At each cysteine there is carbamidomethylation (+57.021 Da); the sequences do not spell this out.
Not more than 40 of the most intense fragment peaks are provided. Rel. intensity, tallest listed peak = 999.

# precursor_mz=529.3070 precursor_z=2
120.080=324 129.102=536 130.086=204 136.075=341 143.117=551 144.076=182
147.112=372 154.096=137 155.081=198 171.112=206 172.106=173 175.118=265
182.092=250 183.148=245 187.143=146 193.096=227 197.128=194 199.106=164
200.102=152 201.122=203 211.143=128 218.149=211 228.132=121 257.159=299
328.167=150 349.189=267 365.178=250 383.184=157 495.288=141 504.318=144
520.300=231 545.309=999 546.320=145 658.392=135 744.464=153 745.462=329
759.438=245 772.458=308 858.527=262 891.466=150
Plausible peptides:
1. QAVTIPVMAK - 0.99
Modifications: none | Formula: C47H84N12O13S | Mass error: -0.7 ppm | Matched intensity: 43% | Order taken from the database: Q1-A2, P6-V7
Fragment annotation: 147.112 (y1) | 218.149 (y2) | 349.189 (y3) | 545.309 (y5) | 658.392 (y6) | 759.438 (y7) | 200.102 (b2) | 129.102 (y1-H2O) | 130.086 (y1-NH3) | 201.122 (y2-NH3) | 182.092 (b2-H2O) | 495.288 (b5-H2O) | 172.106 (a2) | 520.300 (parent-H2O^2+) | 328.167 (internal-PVM)

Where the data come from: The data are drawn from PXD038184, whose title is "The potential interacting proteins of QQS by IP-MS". Source species: Arabidopsis thaliana. The sample: material: anthers; time: flower stage 12-15; extract: immunoprecipitate. enzyme=trypsin. Fragmentation was carried out by HCD, with LTQ as the instrument.